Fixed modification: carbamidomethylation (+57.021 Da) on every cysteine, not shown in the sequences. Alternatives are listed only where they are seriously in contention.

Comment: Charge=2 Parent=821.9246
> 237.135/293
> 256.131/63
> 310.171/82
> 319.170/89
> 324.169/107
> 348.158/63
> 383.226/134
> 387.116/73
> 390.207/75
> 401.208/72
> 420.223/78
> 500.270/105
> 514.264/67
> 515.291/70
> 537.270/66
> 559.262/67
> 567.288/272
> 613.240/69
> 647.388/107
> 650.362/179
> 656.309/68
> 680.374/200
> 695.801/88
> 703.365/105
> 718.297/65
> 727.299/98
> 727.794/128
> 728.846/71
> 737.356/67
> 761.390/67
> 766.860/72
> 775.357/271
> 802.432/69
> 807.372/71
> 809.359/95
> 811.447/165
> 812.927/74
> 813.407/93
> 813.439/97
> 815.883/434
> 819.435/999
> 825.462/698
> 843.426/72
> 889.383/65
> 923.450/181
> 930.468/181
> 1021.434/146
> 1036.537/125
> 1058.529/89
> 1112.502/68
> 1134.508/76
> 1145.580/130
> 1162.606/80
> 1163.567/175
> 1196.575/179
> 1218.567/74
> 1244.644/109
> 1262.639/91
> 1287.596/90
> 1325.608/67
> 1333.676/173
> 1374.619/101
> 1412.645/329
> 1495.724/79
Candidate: RGQSELYESIVAYK, tentative, 60%
Measured neutral mass: 1641.835 Da
Assigned peaks: y2 (310.17); b10 (1163.57); b11 (1262.64); b12 (1333.68); b10-H2O (1145.58); b11-H2O (1244.64); prec-H2O²⁺ (812.93); prec-NH3²⁺ (813.41)

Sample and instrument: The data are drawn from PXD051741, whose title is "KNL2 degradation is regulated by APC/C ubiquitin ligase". The sample was taken from Arabidopsis thaliana. Experimental condition: extract: IgG bead affinity purification, in-gel tryptic digest. Digestion of the proteins employed trypsin. Instrument of acquisition: maXis.